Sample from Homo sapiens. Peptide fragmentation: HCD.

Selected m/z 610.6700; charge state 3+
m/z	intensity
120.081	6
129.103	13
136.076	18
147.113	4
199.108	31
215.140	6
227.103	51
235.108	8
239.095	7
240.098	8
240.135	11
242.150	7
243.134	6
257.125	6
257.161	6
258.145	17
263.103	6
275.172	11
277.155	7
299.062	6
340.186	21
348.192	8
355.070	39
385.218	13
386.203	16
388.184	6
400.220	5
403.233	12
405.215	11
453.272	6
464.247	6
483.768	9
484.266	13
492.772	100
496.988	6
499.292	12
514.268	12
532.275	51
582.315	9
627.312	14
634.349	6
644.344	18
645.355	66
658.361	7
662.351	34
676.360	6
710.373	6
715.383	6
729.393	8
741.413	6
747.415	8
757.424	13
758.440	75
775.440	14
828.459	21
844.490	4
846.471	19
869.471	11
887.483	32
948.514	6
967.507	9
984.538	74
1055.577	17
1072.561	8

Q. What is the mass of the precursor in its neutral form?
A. Evaluating 3 × (m/z − 1.00728) gives 1828.988 Da.

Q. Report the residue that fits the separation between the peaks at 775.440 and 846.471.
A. The gap is 71.031, which matches alanine (A), residue mass 71.037.

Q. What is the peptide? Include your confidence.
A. VGTLQYLAPELLEQQK
Assignment confidence: near certain, 99%

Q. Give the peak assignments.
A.
mz,ion
147.11,y1 +K
275.17,y2 +Q
403.23,y3 +Q
532.28,y4 +E
645.36,y5 +L
758.44,y6 +L
887.48,y7 +E
984.54,y8 +P
492.77,y8++
1055.58,y9 +A
258.15,b3 +VGT
499.29,b5 +LQ
662.35,b6 +Y
775.44,b7 +L
846.47,b8 +A
1072.56,b10 +PE
257.16,y2-H2O
385.22,y3-H2O
386.20,y3-NH3
514.27,y4-H2O
741.41,y6-NH3
869.47,y7-H2O
967.51,y8-NH3
483.77,y8-H2O++
240.14,b3-H2O
644.34,b6-H2O
757.42,b7-H2O
828.46,b8-H2O
129.10,a2
199.11,internal-PE-CO
215.14,internal-TL
227.10,internal-PE
242.15,internal-LQ
243.13,internal-EL
257.13,internal-QQ
277.16,internal-YL
340.19,internal-PEL
348.19,internal-YLA
400.22,internal-GTLQ
405.22,internal-LQY
453.27,internal-PELL
582.32,internal-PELLE
710.37,internal-PELLEQ
136.08,Y immonium